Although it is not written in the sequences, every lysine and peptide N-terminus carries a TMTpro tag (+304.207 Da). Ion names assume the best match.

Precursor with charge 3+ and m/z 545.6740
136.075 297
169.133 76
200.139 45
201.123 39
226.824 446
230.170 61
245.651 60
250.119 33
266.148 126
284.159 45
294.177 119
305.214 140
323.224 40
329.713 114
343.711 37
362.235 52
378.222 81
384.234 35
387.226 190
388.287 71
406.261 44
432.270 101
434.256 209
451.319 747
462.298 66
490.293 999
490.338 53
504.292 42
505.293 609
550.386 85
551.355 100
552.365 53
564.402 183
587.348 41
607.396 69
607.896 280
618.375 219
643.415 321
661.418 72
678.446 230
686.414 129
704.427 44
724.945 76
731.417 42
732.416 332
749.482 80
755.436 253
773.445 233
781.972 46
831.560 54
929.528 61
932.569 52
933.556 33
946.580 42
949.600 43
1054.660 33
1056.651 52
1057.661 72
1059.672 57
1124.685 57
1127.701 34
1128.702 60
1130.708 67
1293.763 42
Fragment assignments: 490.29 is b2, 451.32 is y1, 755.44 is b5-18, 773.45 is b5, 678.45 is y3, 564.40 is y2, 305.21 is intact tag, 686.41 is b4, 266.15 is internal PVS-18, 749.48 is y4, 661.42 is y3-17, 462.30 is a2, 1128.70 is y8-17, 932.57 is y6-17, 362.24 is b1, 284.16 is internal PVS, 949.60 is y6, 587.35 is b3, 1127.70 is y8-18
Top candidate: GQPVSLANLK (near certain)
Molecular formula: C61[13C]14H129N15[15N]4O20
Calculated mass: 1634.0012 Da
Mass error: -0.7 ppm
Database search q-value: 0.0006
Neutral mass: 1634.000 Da
Peptide ends: one end was not made by the enzyme

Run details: The sample was digested using trypsin. MS instrument: Orbitrap Fusion Lumos.